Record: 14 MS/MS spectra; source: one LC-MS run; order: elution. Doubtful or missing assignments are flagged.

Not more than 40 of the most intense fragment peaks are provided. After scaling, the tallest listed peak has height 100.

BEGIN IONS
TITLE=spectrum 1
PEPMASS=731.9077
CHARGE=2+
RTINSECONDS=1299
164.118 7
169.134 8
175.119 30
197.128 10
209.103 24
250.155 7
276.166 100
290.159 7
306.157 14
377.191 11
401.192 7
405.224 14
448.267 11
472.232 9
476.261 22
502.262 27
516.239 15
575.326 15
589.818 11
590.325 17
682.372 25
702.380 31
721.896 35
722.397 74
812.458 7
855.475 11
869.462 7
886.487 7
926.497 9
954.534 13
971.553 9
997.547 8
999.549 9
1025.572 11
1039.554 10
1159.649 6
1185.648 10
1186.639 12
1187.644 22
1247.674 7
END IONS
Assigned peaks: 169.13 a2 | 175.12 y1 | 197.13 b2 | 250.16 b3-H2O | 276.17 y2 | 502.26 y4 | 589.82 y10-NH3(2+) | 682.37 y12(2+) | 855.48 y7-NH3 | 954.53 y8-NH3 | 1025.57 y9-NH3 | 1159.65 a11 | 1187.64 b11
Candidate: VPAH[Oxidation]AVITRPETR
How sure: 0.55
Next best: VP[Oxidation]AHAVITRPETR (0.10)
Too few site-determining ions to place the modification firmly.
Observed mass: 1461.801 Da

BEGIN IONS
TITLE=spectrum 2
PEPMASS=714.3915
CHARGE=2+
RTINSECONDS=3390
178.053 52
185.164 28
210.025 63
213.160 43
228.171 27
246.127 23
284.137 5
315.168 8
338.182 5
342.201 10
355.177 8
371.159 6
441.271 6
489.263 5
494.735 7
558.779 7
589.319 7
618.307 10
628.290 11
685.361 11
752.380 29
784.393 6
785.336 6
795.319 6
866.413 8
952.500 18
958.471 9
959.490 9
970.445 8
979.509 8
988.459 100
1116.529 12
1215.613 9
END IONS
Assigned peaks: 185.16 a2 | 213.16 b2 | 228.17 internal VK | 315.17 y3-H2O | 489.26 y5 | 494.74 y10(2+) | 558.78 y11(2+) | 618.31 y6 | 970.45 y10-H2O | 979.51 b10-NH3 | 988.46 y10 | 1215.61 y12
Candidate: LVVKPGTDEGVEGK
How sure: 0.90
Molecular formula: C62H106N16O22
Observed mass: 1426.768 Da
Peptide ends: one end was not made by the enzyme
Order not fixed by the main ion series: L1-V2, P5-D8, G10-K14

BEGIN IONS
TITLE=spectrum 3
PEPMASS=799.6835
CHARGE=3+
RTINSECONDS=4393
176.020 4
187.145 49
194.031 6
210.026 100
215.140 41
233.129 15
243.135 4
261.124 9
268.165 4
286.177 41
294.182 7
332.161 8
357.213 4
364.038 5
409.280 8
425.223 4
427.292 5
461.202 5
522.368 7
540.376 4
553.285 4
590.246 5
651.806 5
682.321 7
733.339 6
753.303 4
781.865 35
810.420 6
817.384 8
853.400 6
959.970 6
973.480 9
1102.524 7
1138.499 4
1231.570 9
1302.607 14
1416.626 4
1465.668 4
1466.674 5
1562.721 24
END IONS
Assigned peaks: none
Candidate: not identified
Observed mass: 2396.029 Da

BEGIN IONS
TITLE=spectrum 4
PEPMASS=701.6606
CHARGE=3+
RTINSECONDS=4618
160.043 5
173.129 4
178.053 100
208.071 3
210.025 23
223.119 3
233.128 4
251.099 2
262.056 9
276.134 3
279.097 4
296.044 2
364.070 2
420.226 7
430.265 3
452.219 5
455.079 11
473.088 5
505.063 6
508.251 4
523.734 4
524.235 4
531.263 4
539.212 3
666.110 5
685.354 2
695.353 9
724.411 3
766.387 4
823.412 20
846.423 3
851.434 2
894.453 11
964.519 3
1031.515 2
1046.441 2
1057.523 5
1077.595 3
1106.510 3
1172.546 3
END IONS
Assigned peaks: 223.12 a2 | 276.13 internal GAF | 420.23 y3 | 508.25 b4 | 523.73 b8(2+) | 524.24 b8(2+)+i | 531.26 y4-NH3 | 539.21 internal PYYD | 695.35 y5 | 766.39 y6 | 823.41 y7 | 894.45 y8 | 1046.44 b8 | 1057.52 y9 | 1172.55 y10
Candidate: [Delta:H(2)C(2)]-SHKEPYYDYAGAFQC[Carbamidomethyl]LK
How sure: 0.75
Observed mass: 2101.960 Da

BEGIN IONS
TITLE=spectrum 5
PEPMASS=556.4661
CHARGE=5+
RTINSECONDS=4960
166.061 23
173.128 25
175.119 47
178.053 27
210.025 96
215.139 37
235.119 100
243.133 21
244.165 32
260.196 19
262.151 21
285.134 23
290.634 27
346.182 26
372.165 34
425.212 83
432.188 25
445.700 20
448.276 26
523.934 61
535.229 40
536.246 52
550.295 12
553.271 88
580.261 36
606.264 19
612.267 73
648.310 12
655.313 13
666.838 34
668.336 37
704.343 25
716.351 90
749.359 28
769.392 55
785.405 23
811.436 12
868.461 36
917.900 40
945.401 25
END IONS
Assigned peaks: 175.12 y1 | 215.14 internal TL | 262.15 y2 | 285.13 b2 | 290.63 b5(2+) | 372.17 b6(2+) | 425.21 y3 | 445.70 b7(2+) | 536.25 y4-NH3 | 553.27 y4 | 580.26 b5 | 612.27 b17(3+) | 917.90 b17(2+)
Candidate: HFGTHYFGSGTLGGHYDLLYQYSR with an M+2 precursor
How sure: 0.90
Molecular formula: C129H174N34O36
Source protein: Complement component C6 (CO6, C0H9G0)
Taxon: Salmo salar
Observed mass: 2777.294 Da (M+2 peak)
Order not fixed by the main ion series: H1-F2, G3-H5, G8-D17, L18-Y20

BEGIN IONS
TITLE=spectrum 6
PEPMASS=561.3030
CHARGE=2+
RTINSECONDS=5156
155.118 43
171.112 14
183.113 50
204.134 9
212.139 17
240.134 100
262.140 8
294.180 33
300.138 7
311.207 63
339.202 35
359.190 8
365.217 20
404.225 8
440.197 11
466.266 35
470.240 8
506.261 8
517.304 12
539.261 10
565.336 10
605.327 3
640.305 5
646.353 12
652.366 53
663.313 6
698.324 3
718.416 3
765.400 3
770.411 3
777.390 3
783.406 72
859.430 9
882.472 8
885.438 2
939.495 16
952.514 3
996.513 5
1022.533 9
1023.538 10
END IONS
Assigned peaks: 155.12 a2 | 183.11 b2 | 212.14 a3 | 240.13 b3 | 294.18 y2 | 311.21 a4 | 339.20 b4 | 359.19 internal SVTA | 365.22 y3 | 466.27 y4 | 470.24 b5 | 539.26 b6-H2O | 565.34 y5 | 652.37 y6 | 765.40 y7-H2O | 783.41 y7 | 882.47 y8 | 939.50 y9 | 996.51 y10
Candidate: [Delta:H(2)C(2)]-VGGVMSVTAFK
How sure: 0.90
Source protein: Alpha-2-HS-glycoprotein 2 (ahsg2, A0A1S3R078)
Taxon: Salmo salar
Observed mass: 1120.591 Da
Order not fixed by the main ion series: F10-K11

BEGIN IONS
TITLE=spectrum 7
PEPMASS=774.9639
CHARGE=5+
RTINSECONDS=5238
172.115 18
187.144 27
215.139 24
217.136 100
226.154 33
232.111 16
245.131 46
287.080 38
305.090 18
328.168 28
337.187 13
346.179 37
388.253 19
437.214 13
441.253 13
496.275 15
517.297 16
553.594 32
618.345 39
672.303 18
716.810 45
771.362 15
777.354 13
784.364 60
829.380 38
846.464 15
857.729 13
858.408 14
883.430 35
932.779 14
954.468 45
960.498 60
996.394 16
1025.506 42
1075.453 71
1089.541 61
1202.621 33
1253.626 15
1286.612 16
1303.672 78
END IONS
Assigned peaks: none
Candidate: no peptide assigned
Observed mass: 3869.783 Da

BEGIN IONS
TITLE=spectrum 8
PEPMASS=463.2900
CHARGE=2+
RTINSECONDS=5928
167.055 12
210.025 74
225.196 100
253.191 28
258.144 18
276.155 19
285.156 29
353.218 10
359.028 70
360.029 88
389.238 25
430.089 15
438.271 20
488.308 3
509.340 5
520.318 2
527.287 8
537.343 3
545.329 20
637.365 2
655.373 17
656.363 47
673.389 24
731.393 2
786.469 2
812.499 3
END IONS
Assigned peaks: 225.20 a2 | 253.19 b2 | 258.14 y2-H2O | 276.16 y2 | 285.16 internal QGV | 389.24 y3 | 438.27 b4 | 488.31 y4 | 520.32 b5-NH3 | 537.34 b5 | 545.33 y5 | 655.37 y6-H2O | 656.36 y6-NH3 | 673.39 y6 | 786.47 y7
Candidate: [Delta:H(2)C(2)]-ILQGVLEK
How sure: 0.90
Observed mass: 924.565 Da
Order not fixed by the main ion series: E7-K8

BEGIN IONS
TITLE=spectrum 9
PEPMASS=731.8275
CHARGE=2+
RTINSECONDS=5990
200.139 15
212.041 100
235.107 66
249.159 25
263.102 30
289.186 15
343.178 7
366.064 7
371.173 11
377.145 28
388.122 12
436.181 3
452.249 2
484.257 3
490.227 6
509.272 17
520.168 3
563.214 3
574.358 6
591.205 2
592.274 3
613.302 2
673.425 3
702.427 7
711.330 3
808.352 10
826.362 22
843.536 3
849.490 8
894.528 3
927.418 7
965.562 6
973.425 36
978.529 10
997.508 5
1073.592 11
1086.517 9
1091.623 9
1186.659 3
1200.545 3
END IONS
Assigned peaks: 200.14 y2-H2O | 235.11 a2 | 263.10 b2 | 289.19 y3 | 377.15 b3 | 452.25 y4 | 490.23 b4 | 509.27 y5 | 592.27 y11-NH3(2+) | 711.33 y7 | 808.35 y8-H2O | 826.36 y8 | 973.43 y9 | 1086.52 y10 | 1200.55 y11
Candidate: DFNLFS[Formyl]SDGYAAK
How sure: 0.85
Molecular formula: C66H91N15O23
Observed mass: 1461.640 Da
Order not fixed by the main ion series: D1-F2, S7-D8, A11-K13

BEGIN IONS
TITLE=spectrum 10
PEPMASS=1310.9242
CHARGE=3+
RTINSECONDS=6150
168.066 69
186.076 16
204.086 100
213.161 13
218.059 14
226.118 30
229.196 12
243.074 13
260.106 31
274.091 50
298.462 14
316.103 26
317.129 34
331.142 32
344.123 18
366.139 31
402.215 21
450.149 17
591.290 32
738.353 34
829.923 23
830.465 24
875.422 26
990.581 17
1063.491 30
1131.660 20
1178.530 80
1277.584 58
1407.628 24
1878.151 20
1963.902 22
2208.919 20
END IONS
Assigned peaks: 260.11 b2 | 317.13 b3 | 331.14 internal C[Carbamidomethyl]GL | 344.12 internal NND | 402.22 y3-H2O | 591.29 y5 | 738.35 y6 | 875.42 y7 | 1063.49 y9 | 1178.53 y10 | 1277.58 y11
Candidate: VC[Carbamidomethyl]GLC[Carbamidomethyl]GNYDGNVNNDLLSSNNQLEVDSTHFGNSWK with an M+3 precursor
How sure: 0.45
Observed mass: 3929.751 Da (M+3 peak)

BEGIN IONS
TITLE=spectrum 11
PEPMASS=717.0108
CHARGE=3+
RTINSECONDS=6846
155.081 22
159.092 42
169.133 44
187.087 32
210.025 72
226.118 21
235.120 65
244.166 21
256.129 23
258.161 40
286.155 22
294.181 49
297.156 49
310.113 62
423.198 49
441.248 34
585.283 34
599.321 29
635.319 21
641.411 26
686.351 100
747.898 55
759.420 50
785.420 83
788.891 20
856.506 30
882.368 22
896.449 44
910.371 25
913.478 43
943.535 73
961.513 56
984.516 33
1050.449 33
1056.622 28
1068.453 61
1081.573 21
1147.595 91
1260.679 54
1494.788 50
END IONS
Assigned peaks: 155.08 internal GP | 159.09 immonium W | 226.12 internal GPA | 256.13 internal TGP | 294.18 y2 | 297.16 internal PAQ | 310.11 b3 | 423.20 b4 | 441.25 y3 | 599.32 y5 | 686.35 y6 | 785.42 y7 | 896.45 y8-NH3 | 913.48 y8 | 984.52 y9 | 1050.45 b10-H2O | 1068.45 b10 | 1081.57 y10
Candidate: GDHLWN[Ammonia-loss]GFTGPAQVSSAFFK
How sure: 0.70
Observed mass: 2148.011 Da

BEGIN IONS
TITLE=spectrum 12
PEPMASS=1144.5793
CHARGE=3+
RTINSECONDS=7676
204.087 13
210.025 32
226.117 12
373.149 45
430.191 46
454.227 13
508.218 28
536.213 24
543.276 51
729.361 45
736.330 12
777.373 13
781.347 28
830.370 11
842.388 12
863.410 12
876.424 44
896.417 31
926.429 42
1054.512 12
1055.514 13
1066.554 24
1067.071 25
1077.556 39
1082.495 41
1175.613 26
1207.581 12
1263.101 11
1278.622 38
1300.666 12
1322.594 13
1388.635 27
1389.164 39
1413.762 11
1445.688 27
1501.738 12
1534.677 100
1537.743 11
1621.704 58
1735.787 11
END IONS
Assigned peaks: 454.23 internal PQLD | 896.42 b8 | 1077.56 y20(2+) | 1082.50 b9 | 1175.61 y22(2+) | 1278.62 b11 | 1388.64 b25(2+) | 1413.76 y13 | 1501.74 b27(2+)
Candidate: FASPQLDHWPVPGGHQYTLEATSYALLALVK plus a sodium ion in place of a proton (+21.982 Da), site not determined
How sure: 0.40
Observed mass: 3430.716 Da

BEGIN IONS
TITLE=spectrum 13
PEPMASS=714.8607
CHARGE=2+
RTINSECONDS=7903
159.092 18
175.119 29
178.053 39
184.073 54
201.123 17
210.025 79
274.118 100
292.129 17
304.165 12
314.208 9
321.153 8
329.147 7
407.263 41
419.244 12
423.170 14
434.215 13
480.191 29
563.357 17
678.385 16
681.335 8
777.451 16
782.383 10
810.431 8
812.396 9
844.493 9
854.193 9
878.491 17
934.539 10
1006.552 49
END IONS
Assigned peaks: 201.12 internal TV | 274.12 b2-H2O | 292.13 b2 | 304.17 internal GVF | 407.26 y3 | 423.17 b3 | 480.19 b4 | 563.36 y5 | 678.39 y6 | 777.45 y7 | 878.49 y8 | 1006.55 y10
Candidate: [Carbamyl]-TFMGATVDGVFLK
How sure: 0.90
Molecular formula: C65H101N15O19S
Observed mass: 1427.707 Da
Order not fixed by the main ion series: T1-F2, G9-V10, F11-K13

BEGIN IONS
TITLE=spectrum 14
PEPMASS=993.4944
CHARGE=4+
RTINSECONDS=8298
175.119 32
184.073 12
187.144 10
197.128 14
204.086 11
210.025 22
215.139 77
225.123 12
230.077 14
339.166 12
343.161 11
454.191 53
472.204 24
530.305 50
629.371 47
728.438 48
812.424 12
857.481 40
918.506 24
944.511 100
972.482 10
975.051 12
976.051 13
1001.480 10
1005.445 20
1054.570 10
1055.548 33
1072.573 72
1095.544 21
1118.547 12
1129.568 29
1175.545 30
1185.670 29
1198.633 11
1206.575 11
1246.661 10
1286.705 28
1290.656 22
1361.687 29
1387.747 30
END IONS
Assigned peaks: 175.12 y1 | 215.14 a2 | 225.12 b2-H2O | 230.08 internal ND | 339.17 b3-H2O | 343.16 internal LND | 454.19 b4-H2O | 472.20 b4 | 530.31 y4 | 629.37 y5 | 728.44 y6 | 857.48 y7 | 944.51 y8 | 1054.57 y9-H2O | 1055.55 y9-NH3 | 1072.57 y9 | 1129.57 y30(3+) | 1185.67 y10 | 1198.63 y21(2+) | 1286.71 y11 | 1387.75 y12
Candidate: ELNDLTAEMEDKADDDSKLVLTITTLQSEVVNLQR plus an aluminium ion in place of three protons (+23.958 Da), site not determined
How sure: 0.40
Observed mass: 3969.948 Da

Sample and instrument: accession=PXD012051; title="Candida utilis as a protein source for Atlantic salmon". Organism of origin: Salmo salar. The sample: material: blood plasma. Proteins were proteolysed with trypsin. Data were collected on Q Exactive.